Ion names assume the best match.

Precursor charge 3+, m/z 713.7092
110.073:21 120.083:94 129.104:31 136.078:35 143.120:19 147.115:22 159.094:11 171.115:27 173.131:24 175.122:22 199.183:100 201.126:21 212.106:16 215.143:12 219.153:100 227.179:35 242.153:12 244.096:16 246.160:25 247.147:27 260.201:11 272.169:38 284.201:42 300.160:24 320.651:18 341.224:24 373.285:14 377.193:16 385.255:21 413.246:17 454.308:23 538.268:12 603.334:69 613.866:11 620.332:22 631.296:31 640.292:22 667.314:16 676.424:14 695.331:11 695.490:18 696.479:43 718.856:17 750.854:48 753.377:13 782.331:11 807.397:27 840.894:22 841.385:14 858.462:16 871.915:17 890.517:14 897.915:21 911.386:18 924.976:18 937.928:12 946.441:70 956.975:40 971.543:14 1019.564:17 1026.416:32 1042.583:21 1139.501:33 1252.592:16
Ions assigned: [(120.083, "immonium F"), (136.078, "immonium Y"), (175.122, "y1"), (199.183, "a2"), (227.179, "b2"), (242.153, "internal LGA"), (244.096, "internal GAD"), (284.201, "b3"), (300.160, "internal GLE"), (377.193, "internal M[Oxidation]TK"), (413.246, "internal IGLE"), (603.334, "y5"), (718.856, "y13-CH4SO^2"), (750.854, "y13^2"), (807.397, "y14^2"), (871.915, "y15^2"), (924.976, "y17-CH4SO^2"), (956.975, "y17^2")]
Proposed peptide: IIGLELGADDYM[Oxidation]TKPFSPR [fairly high]
Mass error: +15.9 ppm
Bond coverage: 7 of 18
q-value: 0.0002
Residues whose order the peaks leave open: G7-K14, P15-P18
Further peaks fit a co-eluting peptide: VFPNGSFHLLDEDEYEAR/3 at m/z 713.34, with y2 246.160, b2 247.147, y4 538.268, y5 667.314, y7 911.386, y8 1026.416, y9 1139.501, y10 1252.592

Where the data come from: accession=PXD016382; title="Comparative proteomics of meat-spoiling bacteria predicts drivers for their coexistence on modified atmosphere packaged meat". Experimental condition: material: bacterial cells; medium: meat simulation medium; time: exponential growth phase. The proteins had been digested by trypsin. Recorded with HCD fragmentation (instrument: Q Exactive HF-X).